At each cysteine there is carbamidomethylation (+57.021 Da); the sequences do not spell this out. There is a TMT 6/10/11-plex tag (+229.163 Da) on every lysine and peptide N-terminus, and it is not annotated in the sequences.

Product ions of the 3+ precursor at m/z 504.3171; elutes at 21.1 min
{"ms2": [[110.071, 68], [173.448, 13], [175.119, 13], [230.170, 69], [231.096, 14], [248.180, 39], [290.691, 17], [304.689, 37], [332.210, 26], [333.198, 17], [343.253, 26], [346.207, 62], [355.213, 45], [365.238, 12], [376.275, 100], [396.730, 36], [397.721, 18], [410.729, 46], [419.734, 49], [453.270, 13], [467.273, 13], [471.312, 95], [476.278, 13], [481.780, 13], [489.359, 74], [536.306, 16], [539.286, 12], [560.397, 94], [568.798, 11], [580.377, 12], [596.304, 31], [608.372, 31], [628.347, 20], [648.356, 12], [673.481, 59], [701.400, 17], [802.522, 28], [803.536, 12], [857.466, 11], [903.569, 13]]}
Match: LQHTELALK 0.99
Formula: C63[13C]8H121N15[15N]2O18 | Calculated mass: 1509.9285 Da | Mass error: +0.7 ppm | Bond coverage: 8 of 8 | Order not shown by the fragments: none
Explained peaks:
* 110.071 = imm(H)
* 230.170 = whole tag
* 231.096 = internal TE
* 304.689 = b3++
* 343.253 = b1
* 346.207 = b4-H2O++
* 355.213 = b4++
* 376.275 = y1
* 410.729 = b5-H2O++
* 419.734 = b5++
* 467.273 = b6-H2O++
* 471.312 = b2
* 476.278 = b6++
* 489.359 = y2
* 560.397 = y3
* 580.377 = a3
* 608.372 = b3
* 673.481 = y4
* 802.522 = y5
* 903.569 = y6

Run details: Sample species: Arabidopsis thaliana. Quantitative proteomics of Arabidopsis thaliana seedlings comparing the gr1 mutant with wild type. Samples were TMT 6-plex labelled, pooled and fractionated by high pH reverse-phase HPLC, so each run is one fraction of the mixed sample. Sample details: material: seedling. Digested with trypsin. MS/MS on Q Exactive, fragmentation by HCD.